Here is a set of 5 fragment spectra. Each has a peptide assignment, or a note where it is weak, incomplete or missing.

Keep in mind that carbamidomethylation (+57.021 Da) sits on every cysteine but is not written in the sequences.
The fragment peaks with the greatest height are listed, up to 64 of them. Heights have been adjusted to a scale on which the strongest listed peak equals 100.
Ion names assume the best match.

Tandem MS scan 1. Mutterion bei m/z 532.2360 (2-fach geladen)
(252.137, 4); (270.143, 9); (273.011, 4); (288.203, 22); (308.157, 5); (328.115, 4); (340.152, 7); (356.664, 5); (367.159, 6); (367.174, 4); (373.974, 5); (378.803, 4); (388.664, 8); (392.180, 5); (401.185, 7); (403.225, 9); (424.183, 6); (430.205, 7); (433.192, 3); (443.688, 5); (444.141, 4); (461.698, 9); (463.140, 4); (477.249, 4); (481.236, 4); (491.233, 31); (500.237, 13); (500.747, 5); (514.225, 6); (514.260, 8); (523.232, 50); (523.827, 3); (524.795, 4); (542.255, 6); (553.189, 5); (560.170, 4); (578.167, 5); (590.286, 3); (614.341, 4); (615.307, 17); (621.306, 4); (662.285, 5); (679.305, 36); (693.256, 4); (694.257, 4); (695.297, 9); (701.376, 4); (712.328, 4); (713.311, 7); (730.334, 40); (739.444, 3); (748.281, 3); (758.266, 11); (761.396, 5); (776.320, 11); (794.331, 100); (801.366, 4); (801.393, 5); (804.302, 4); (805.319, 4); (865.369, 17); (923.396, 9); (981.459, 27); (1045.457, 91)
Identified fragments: 288.203 y2, 403.225 y3, 679.305 y5, 340.152 y5^2+, 794.331 y6, 865.369 y7, 433.192 y7^2+, 461.698 y8^2+, 270.143 b3, 514.260 y4-H2O, 615.307 y5-CH4SO, 662.285 y5-NH3, 308.157 y5-CH4SO^2+, 730.334 y6-CH4SO, 776.320 y6-H2O, 388.664 y6-H2O^2+, 801.366 y7-CH4SO, 424.183 y7-H2O^2+, 252.137 b3-H2O, 367.159 b4-H2O, 758.266 b7-H2O, 500.237 parent-CH4SO^2+, 523.232 parent-H2O^2+
Sequence: (fo)-LGADM(ox)EDLR
P(correct): 85%

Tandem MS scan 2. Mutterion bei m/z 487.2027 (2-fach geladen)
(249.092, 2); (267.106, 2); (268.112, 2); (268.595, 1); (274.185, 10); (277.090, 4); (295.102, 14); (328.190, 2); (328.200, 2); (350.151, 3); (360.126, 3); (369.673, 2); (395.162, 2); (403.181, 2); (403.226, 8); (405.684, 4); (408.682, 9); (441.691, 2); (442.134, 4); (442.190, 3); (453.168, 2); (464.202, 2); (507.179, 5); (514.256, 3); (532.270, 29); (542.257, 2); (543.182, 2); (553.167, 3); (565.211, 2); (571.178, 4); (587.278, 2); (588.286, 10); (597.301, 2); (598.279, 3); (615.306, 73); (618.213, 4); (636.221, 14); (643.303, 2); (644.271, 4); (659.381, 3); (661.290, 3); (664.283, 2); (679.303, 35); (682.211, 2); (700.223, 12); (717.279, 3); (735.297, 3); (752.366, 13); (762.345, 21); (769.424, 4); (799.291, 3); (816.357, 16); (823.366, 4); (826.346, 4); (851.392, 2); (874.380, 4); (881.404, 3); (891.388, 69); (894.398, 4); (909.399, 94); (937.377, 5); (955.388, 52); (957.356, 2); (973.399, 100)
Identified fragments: 274.185 y2, 403.226 y3, 532.270 y4, 679.303 y5, 816.357 y6, 408.682 y6^2+, 295.102 b2, 442.134 b3, 571.178 b4, 700.223 b5, 799.291 b6, 514.256 y4-H2O, 615.306 y5-CH4SO, 661.290 y5-H2O, 752.366 y6-CH4SO, 277.090 b2-H2O, 507.179 b4-CH4SO, 553.167 b4-H2O, 636.221 b5-CH4SO, 682.211 b5-H2O, 267.106 a2, 543.182 a4, 973.399 parent
Sequence: (fo)-EHM(ox)EEVR
P(correct): 55%

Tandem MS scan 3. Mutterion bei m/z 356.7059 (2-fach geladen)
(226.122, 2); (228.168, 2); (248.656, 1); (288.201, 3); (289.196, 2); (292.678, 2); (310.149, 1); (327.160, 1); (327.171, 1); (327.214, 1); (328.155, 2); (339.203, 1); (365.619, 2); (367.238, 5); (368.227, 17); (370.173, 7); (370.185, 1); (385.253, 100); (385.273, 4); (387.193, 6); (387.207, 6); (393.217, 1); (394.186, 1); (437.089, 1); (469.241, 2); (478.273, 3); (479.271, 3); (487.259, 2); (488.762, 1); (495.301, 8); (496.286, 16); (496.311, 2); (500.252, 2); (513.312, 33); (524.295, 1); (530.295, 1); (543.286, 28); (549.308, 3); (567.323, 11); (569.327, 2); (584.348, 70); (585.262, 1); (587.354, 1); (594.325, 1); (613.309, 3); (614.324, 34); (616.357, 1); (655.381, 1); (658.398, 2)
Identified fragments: 288.201 y2, 385.253 y3, 513.312 y4, 584.348 y5, 292.678 y5^2+, 655.381 y6, 368.227 y3-NH3, 495.301 y4-H2O, 496.286 y4-NH3, 567.323 y5-NH3, 310.149 b4-H2O, 339.203 QPL internal
Sequence: GAAQPLR
P(correct): 99%

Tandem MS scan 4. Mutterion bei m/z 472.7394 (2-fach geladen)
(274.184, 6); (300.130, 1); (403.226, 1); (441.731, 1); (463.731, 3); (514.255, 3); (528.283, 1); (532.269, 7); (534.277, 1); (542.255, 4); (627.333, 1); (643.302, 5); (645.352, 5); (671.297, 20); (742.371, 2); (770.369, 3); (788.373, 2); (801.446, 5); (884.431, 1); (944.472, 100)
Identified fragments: 274.184 y2, 403.226 y3, 532.269 y4, 645.352 y5, 801.446 y6, 300.130 b2, 542.255 b4, 671.297 b5, 770.369 b6, 514.255 y4-H2O, 627.333 y5-H2O, 643.302 a5, 742.371 a6, 463.731 parent-H2O^2+, 944.472 parent
Sequence: (fo)-DRLEEVR
P(correct): 85%

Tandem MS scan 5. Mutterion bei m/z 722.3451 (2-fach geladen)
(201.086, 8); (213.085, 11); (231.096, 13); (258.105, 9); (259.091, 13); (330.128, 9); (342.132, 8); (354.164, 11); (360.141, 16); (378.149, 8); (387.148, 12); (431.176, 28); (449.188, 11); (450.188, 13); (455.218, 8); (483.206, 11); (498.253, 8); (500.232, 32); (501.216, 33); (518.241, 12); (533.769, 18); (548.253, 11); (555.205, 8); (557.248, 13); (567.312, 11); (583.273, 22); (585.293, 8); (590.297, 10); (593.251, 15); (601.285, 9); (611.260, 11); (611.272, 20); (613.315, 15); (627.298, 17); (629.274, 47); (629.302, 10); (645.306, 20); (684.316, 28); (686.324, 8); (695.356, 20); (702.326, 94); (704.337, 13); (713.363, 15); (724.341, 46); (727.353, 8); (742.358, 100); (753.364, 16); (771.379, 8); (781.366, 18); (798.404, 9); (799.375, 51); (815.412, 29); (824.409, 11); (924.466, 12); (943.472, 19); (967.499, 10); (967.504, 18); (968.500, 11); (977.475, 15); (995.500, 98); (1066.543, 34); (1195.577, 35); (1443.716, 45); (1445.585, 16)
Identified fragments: 378.149 y3, 449.188 y4, 548.253 y5, 645.306 y6, 702.326 y7, 815.412 y8, 943.472 y9, 501.216 b4, 629.274 b5, 742.358 b6, 799.375 b7, 995.500 b9, 1066.543 b10, 1195.577 b11, 231.096 y2-H2O, 360.141 y3-H2O, 431.176 y4-H2O, 627.298 y6-H2O, 684.316 y7-H2O, 354.164 b3-H2O, 483.206 b4-H2O, 724.341 b6-H2O, 781.366 b7-H2O, 967.504 a9, 201.086 AE internal, 258.105 EQ internal, 259.091 EE internal, 330.128 AEE internal, 387.148 EEQ internal, 500.232 LEEQ internal, 968.500 a9 13C
Sequence: ELEEQLGPVAEET
P(correct): 99%

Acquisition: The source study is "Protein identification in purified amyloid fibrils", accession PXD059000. The sample derives from Mus musculus. The sample: health: AL amyloidosis; material: heart; extract: purified amyloid fibrils. The proteins had been digested by trypsin. The mass spectrometer was timsTOF Pro 2.